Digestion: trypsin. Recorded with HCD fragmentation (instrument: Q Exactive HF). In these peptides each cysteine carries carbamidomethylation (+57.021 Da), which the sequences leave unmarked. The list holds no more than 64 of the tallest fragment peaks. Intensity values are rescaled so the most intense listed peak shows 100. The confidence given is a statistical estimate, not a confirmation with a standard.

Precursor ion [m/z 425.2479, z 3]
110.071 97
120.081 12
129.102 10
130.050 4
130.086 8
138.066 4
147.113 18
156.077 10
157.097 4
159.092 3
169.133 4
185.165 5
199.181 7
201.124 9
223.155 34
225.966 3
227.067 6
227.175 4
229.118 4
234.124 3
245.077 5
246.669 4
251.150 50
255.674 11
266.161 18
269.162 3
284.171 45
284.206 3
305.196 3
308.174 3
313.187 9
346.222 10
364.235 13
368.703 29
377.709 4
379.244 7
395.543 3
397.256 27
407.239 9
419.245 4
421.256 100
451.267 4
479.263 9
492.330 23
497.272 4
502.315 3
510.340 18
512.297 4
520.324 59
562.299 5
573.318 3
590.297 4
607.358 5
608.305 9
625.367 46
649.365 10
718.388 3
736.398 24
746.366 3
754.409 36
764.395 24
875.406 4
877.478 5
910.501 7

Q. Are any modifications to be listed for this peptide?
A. No.

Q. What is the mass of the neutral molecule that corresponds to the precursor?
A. The neutral mass is 1272.722 Da, from (m/z − 1.00728) × 3.

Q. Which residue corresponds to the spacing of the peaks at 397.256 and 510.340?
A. With a residue mass of 113.084, leucine or isoleucine (L/I) matches the gap of 113.084.

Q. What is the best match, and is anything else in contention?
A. HLLGVEDLLHK, 99%

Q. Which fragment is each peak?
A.
- y1, 147.11
- y2, 284.17
- y3, 397.26
- y4, 510.34
- y4²⁺, 255.67
- y5, 625.37
- y5²⁺, 313.19
- y6, 754.41
- y6²⁺, 377.71
- y8, 910.50
- y9²⁺, 512.30
- b2, 251.15
- b3, 364.24
- b4, 421.26
- b5, 520.32
- b6, 649.37
- b7, 764.40
- b8, 877.48
- y1-H2O, 129.10
- y1-NH3, 130.09
- y2-H2O, 266.16
- y3-H2O, 379.24
- y4-H2O, 492.33
- y5-H2O, 607.36
- y6-H2O, 736.40
- y6-H2O²⁺, 368.70
- b3-H2O, 346.22
- b5-H2O, 502.32
- a2, 223.16
- precursor-H2O³⁺, 419.25
- GV internal, 157.10
- LL-CO internal, 199.18
- VE-CO internal, 201.12
- ED-H2O internal, 227.07
- LL internal, 227.18
- VE internal, 229.12
- ED internal, 245.08
- DLLH internal, 479.26
- imm. H, 110.07

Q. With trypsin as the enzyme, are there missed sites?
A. Missed sites: 0.

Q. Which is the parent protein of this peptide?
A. Spectrin beta chain (SPTBN1, A0A8D3CHJ4), residues 593 to 603 (shared; other genes: 2).